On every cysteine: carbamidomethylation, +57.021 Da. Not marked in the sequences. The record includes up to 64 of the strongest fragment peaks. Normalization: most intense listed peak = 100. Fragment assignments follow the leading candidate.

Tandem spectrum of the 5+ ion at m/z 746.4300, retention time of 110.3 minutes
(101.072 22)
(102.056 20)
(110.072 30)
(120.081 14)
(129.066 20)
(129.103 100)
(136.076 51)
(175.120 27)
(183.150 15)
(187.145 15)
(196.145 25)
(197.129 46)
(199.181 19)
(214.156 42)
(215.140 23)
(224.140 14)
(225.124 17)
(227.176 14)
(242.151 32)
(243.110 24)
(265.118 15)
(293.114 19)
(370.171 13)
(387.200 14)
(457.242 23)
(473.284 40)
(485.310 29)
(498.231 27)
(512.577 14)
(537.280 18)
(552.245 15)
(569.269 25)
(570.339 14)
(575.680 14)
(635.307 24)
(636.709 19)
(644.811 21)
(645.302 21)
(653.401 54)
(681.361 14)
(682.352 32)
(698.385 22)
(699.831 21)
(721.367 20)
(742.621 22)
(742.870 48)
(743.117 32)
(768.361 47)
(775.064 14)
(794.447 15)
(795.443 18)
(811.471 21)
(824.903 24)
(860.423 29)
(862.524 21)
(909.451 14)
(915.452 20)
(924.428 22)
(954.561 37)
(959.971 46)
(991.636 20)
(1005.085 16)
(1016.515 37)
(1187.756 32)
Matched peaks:
101.072 → imm. Q
110.072 → imm. H
129.103 → y1-H2O
187.145 → a2
197.129 → b2-H2O
215.140 → b2
370.171 → int(PGTN)
457.242 → b4
485.310 → y4
498.231 → int(PGTNQ)
537.280 → int(PSSHK)
569.269 → int(PGTNQA)
636.709 → y18(3+)
653.401 → y6
681.361 → b6-NH3
698.385 → b6
794.447 → b7-NH3
795.443 → b7-NH3+i
811.471 → b7
862.524 → y16(2+)
954.561 → y18(2+)
991.636 → y9
1005.085 → y19(2+)
1187.756 → y11
Candidate: LTNQIQIIPGTNQAIITPSPSSHKPVPIKPAPIQK as its M+1 isotope
Conf.: uncertain, 50%
Close rivals: LTNQIQIIPGTN(deam)QAIITPSPSSHKPVPIKPAPIQK - outside chance, 25%; LTNQIQIIPGTNQ(deam)AIITPSPSSHKPVPIKPAPIQK - outside chance, 15%
From protein: Transcription factor Sp2 (SP2, Q02086)
Protein's organism: Homo sapiens

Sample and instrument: The material is from Homo sapiens. Fragmentation method: HCD.